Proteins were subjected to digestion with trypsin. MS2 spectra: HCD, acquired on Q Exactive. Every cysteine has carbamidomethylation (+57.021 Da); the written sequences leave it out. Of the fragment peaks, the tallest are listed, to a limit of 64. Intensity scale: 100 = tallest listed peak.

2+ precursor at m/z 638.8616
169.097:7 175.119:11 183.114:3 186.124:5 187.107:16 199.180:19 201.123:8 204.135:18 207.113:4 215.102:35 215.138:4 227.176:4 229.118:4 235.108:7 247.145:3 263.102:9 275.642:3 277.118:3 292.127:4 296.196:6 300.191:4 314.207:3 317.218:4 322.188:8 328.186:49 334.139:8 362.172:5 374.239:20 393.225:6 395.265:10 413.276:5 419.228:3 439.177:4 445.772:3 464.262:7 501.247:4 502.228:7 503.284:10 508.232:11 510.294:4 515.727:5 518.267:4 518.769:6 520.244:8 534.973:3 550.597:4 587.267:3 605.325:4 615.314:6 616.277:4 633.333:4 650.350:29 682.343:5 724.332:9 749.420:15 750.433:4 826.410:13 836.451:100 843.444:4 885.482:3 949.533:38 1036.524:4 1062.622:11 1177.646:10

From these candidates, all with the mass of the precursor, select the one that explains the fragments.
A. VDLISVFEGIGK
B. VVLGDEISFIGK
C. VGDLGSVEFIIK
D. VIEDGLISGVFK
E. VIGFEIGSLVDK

Choice A, VDLISVFEGIGK. The b and y ions that match come to 12 for A, 3 for B, 1 for C, 1 for D and 1 for E.

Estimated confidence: 0.99
Annotated peaks:
int(IS-H2O): 183.114
y2-H2O: 186.124
a2: 187.107
int(LI-CO): 199.180
int(IS): 201.123
y2: 204.135
b2: 215.102
int(LI): 227.176
int(DL): 229.118
int(VF): 247.145
int(FE): 277.118
int(LIS-H2O): 296.196
a3: 300.191
int(LIS): 314.207
y3: 317.218
b3: 328.186
int(FEG): 334.139
y4: 374.239
int(LISV): 413.276
y5: 503.284
b5-H2O: 510.294
y6: 650.350
y7: 749.420
y8: 836.451
y9: 949.533
y10: 1062.622
y11: 1177.646